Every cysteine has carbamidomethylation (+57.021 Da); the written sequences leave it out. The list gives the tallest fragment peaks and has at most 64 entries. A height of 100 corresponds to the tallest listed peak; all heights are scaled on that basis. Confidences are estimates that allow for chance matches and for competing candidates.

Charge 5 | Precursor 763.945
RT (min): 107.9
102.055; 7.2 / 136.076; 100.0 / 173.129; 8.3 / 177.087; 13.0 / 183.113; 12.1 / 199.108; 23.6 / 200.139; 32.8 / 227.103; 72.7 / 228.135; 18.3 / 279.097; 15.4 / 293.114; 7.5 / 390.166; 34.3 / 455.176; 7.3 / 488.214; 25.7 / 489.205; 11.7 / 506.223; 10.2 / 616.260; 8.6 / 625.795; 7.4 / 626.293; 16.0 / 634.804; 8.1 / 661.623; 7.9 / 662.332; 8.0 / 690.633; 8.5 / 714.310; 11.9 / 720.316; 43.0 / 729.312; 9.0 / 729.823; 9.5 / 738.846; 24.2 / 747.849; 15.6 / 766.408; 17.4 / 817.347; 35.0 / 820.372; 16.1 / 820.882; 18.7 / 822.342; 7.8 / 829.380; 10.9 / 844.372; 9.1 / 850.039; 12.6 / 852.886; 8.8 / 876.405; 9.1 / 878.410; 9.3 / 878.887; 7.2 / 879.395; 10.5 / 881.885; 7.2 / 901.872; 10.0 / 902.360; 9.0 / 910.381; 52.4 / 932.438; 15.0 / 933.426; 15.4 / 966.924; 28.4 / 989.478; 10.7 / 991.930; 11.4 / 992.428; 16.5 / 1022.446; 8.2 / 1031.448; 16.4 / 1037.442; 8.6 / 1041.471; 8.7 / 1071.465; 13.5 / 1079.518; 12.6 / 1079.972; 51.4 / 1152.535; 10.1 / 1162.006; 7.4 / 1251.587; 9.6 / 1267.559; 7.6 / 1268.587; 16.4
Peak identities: {"y2": 177.087, "y4": 455.176, "y12(3+)": 489.205, "y14(2+)": 817.347, "y15(2+)": 881.885, "y16(2+)": 910.381, "y17(2+)": 966.924, "y18(2+)": 1031.448, "y19(2+)": 1079.972, "y19(3+)": 720.316, "y22(3+)": 850.039, "b2": 228.135, "b4": 506.223, "b10": 1268.587, "b10(2+)": 634.804, "b12(2+)": 747.849, "b13(2+)": 829.380, "y16-NH3(2+)": 901.872, "y18-H2O(2+)": 1022.446, "y19-NH3(2+)": 1071.465, "b4-H2O": 488.214, "b8-NH3": 1037.442, "b10-NH3": 1251.587, "b10-H2O(2+)": 625.795, "b10-NH3(2+)": 626.293, "b12-H2O(2+)": 738.846, "b13-H2O(2+)": 820.372, "b13-NH3(2+)": 820.882, "b15-H2O(2+)": 933.426, "a2": 200.139, "int TP": 199.108, "int PE": 227.103, "int YD": 279.097, "int EY": 293.114, "int PEY": 390.166, "int PEYPE": 616.260, "int PKYCL": 662.332, "immonium E": 102.055, "immonium Y": 136.076}
Assignment: QVYDPKYCLTPEYPELGEPAHNHHAHNYYN(deam)SA (moderate); else QVYDPKYCLTPEYPELGEPAHNHHAHN(deam)YYNSA (very weak); else QVYDPKYCLTPEYPELGEPAHN(deam)HHAHNYYNSA (very weak)
Organism: Homo sapiens
Neutral mass: 3814.689 Da

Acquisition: Species of origin: Homo sapiens. Sample conditions: material: FFPE prostate tissue; extract: whole cell protein extract; method: super-SILAC spike-in, SAX fractionation, Q Exactive. Acquired with HCD fragmentation.